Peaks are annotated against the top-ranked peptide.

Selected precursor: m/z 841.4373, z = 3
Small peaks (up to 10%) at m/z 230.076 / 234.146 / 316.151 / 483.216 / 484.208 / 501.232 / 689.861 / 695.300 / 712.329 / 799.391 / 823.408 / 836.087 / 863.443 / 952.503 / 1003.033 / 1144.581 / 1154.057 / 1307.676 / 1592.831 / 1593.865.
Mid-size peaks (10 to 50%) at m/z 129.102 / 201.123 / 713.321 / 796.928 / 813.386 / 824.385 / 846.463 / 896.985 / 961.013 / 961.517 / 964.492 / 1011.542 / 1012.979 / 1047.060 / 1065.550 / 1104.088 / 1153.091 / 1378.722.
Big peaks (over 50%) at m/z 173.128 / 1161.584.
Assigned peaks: 234.146 y2 +SK, 863.443 y8, 964.492 y9 +T, 1065.550 y10 +T, 1307.676 y12 +NK, 1378.722 y13 +A, 689.861 y13^2+, 1592.831 y15 +TI, 796.928 y15^2+, 846.463 y16^2+ +V, 896.985 y17^2+ +T, 961.013 y18^2+ +Q, 1011.542 y19^2+ +T, 1047.060 y20^2+ +A, 1104.088 y21^2+ +N, 1161.584 y22^2+ +D, 201.123 b2 +TV, 316.151 b3 +D, 501.232 b5 +NA, 1144.581 b11, 129.102 y1-H2O, 952.503 y18-NH3^2+, 1003.033 y19-NH3^2+, 1153.091 y22-NH3^2+, 483.216 b5-H2O, 484.208 b5-NH3, 712.329 b7-H2O, 713.321 b7-NH3, 813.386 b8-H2O, 173.128 a2, 230.076 internal-DN, 961.517 y18^2+ M+1
ID: TVDNATQTVTIANKTTGEQTTLSK
P(correct): 99%
Modifications: none | Molecular formula: C104H180N30O42 | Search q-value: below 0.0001 | Species: Akkermansia muciniphila | Neutral mass: 2521.290 Da

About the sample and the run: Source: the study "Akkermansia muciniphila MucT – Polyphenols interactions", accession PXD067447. The sample comes from Akkermansia muciniphila ATCC BAA-835. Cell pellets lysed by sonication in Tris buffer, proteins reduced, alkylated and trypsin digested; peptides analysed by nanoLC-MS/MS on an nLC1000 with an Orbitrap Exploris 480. The sample: strain: MucT (ATCC BAA-835); material: cells; medium: basal medium; treatment: vehicle control; time: 21 h. The protease used was trypsin. Spectra were acquired by HCD fragmentation; the instrument was Orbitrap Exploris 480.